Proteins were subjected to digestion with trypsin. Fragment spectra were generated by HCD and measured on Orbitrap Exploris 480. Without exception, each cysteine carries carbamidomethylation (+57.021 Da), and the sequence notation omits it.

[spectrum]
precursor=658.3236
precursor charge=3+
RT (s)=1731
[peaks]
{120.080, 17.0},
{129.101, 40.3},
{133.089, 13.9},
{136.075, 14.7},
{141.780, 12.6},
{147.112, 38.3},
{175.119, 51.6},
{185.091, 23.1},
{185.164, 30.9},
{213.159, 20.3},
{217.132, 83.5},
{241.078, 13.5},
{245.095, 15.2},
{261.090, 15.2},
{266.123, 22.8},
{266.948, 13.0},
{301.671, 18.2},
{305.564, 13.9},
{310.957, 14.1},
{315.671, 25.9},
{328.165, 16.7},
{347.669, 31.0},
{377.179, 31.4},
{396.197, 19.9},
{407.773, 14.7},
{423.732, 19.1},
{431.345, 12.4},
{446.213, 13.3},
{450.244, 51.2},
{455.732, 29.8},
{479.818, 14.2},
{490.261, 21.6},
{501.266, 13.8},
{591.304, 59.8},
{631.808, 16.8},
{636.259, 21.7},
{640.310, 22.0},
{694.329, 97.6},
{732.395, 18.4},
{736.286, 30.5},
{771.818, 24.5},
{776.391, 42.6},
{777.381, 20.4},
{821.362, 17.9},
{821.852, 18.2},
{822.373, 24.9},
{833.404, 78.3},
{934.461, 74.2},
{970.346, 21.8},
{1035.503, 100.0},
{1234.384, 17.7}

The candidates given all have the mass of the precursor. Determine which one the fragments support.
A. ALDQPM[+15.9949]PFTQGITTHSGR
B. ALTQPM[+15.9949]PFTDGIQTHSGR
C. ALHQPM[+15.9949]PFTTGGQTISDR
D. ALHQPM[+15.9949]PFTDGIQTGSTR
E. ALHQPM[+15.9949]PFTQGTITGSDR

The answer is C.

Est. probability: 0.99
Identified fragments:
imm F 120.080
y1 175.119
PM[+15.9949] internal 245.095
HQ internal 266.123
b6^2+ 347.669
y3 377.179
b7^2+ 396.197
b4 450.244
y4 490.261
y5 591.304
y12-NH3^2+ 631.808
y12^2+ 640.310
b6 694.329
y7 776.391
y8 833.404
y9 934.461
y10 1035.503